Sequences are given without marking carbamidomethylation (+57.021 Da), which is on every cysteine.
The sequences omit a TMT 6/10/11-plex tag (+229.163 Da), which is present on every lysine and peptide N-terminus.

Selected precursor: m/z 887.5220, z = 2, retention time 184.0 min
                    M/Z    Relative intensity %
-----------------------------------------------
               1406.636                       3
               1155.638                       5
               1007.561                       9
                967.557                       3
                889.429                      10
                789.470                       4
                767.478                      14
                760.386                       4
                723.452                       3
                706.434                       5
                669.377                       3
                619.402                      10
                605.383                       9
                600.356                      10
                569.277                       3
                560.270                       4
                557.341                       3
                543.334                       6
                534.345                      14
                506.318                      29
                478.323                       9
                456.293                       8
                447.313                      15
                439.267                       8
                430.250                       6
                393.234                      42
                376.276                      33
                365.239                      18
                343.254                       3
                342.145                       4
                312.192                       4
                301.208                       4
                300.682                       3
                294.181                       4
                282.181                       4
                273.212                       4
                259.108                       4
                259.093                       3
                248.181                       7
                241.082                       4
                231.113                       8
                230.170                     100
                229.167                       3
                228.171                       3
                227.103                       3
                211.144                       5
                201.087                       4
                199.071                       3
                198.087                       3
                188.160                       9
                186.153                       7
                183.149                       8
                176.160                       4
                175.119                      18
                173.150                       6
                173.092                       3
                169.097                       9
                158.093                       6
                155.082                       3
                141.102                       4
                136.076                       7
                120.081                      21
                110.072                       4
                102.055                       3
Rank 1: YLISTAEPLTPALR
Conf.: 0.99
Formula: C79[13C]4H137N18[15N]O23; Precursor mass error: +3.1 ppm; Backbone bonds with an ion: 9 of 13; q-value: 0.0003; Neutral mass: 1773.029 Da
Fragment matches:
175.12 → y1
456.29 → y4
557.34 → y5
767.48 → y7
967.56 → y9
1155.64 → y11
393.23 → b1
506.32 → b2
619.40 → b3
706.43 → b4
1007.56 → b7
158.09 → y1-NH3
439.27 → y4-NH3
789.47 → b5-H2O
365.24 → a1
478.32 → a2
282.18 → int. PAL
294.18 → int. PLT-H2O
312.19 → int. PLT
102.06 → imm(E)
136.08 → imm(Y)
230.17 → whole tag
Probable second peptide in the scan: AELGCEFTAVGSAEELCASAK, charge 3, m/z 886.78; its peaks: y1 376.28, b2 430.25, y2 447.31, y3 534.35, b3 543.33, b4 600.36, y4 605.38, b5 760.39, b6 889.43

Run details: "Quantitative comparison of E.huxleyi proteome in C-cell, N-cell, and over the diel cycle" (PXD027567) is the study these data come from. The sample material stems from Emiliania huxleyi. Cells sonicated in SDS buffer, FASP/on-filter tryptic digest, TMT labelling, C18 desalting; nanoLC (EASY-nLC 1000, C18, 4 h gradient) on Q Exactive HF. Cleaved with trypsin. These are HCD spectra acquired on Q Exactive HF.